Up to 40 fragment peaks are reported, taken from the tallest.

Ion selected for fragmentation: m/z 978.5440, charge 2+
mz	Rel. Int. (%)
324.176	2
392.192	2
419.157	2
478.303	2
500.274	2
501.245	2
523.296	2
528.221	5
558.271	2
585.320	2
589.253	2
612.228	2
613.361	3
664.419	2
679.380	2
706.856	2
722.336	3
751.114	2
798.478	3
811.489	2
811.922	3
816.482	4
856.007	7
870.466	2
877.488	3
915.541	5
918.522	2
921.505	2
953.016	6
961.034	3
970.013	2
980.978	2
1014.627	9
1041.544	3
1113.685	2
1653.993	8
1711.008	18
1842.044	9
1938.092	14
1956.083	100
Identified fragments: 500.274 is int KEEI; 528.221 is b(6); 664.419 is y(12)(2+); 798.478 is y(7)-18; 811.922 is b(16)-17(2+); 816.482 is y(7); 856.007 is y(17)(2+); 915.541 is y(8); 970.013 is prec-17(2+); 1014.627 is y(9); 1041.544 is b(11); 1113.685 is y(10); 1653.993 is y(16); 1711.008 is y(17); 1842.044 is y(18); 1956.083 is prec
Candidate: NMGPAGTTLVVVKEEILGK
Estimated confidence: 99%
Alternatives: -
Modified residues: none; Formula: C86H150N22O27S; Calculated mass: 1955.0761 Da; Bond coverage: 9 of 18; Taxon: Flavobacterium johnsoniae; Neutral mass: 1955.073 Da; Order not fixed by the main ion series: P4-G6, T8-L9, K13-K19

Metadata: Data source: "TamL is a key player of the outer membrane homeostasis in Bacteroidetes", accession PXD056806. The specimen is from Flavobacterium johnsoniae. The sample: medium: CYE medium. Digest: trypsin. Data acquired on timsTOF Pro.